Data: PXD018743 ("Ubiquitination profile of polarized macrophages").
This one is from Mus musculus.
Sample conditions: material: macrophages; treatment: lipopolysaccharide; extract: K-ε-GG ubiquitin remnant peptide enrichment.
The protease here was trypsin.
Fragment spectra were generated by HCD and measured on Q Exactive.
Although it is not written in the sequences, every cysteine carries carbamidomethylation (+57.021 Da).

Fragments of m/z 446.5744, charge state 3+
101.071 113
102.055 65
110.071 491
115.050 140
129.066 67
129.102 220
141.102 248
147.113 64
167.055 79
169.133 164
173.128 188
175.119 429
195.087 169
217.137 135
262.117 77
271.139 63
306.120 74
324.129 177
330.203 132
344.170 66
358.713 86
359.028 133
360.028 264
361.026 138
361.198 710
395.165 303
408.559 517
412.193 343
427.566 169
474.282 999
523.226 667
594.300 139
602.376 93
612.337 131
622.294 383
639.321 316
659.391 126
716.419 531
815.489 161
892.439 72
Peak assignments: 101.071 Imm-Q, 102.055 Imm-E, 110.071 Imm-H, 175.119 y1, 195.087 b2, 262.117 b5²⁺, 306.120 b3-H2O, 324.129 b3, 344.170 y2-NH3, 358.713 y4²⁺, 361.198 y2, 395.165 b4, 474.282 y3, 523.226 b5, 594.300 a6, 622.294 b6, 716.419 y4, 815.489 y5
Call: HGEAQVK[GG]IWR
Reliability: very high, 99%
Molecular formula: C59H92N20O16; Monoisotopic mass: 1336.7000 Da; Precursor mass error: +1.0 ppm; Intensity explained: 60%; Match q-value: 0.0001; Protein match: Phosphoglycerate mutase 1 (Pgam1, Q9DBJ1); Order not fixed by the main ion series: H1-G2